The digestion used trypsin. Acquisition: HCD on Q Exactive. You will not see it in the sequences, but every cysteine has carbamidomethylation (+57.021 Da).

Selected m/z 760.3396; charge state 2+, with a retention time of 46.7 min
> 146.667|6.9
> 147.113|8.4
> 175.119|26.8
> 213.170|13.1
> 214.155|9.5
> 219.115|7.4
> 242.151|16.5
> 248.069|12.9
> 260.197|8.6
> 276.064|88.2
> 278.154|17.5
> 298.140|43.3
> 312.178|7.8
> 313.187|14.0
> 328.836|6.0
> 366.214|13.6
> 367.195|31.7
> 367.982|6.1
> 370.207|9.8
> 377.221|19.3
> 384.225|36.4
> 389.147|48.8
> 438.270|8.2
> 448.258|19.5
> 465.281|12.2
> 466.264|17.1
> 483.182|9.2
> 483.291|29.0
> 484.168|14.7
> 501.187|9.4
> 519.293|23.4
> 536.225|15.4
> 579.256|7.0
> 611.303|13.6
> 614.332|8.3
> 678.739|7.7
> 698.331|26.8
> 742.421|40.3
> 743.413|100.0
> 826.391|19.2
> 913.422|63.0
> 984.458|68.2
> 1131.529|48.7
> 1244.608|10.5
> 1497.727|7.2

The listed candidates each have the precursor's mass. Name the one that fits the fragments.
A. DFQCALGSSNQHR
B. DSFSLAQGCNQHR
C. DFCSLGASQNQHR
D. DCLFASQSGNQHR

Chosen: D (DCLFASQSGNQHR). Count the b and y ions that match: 2 for A, 2 for B, 2 for C and 11 for D.

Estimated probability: 0.99
Assigned peaks: y1 (175.12); a2 (248.07); b2 (276.06); y2 (312.18); b3 (389.15); y5 (611.30); y6 (698.33); y7 (826.39); y8 (913.42); y9 (984.46); y10 (1131.53); y11 (1244.61)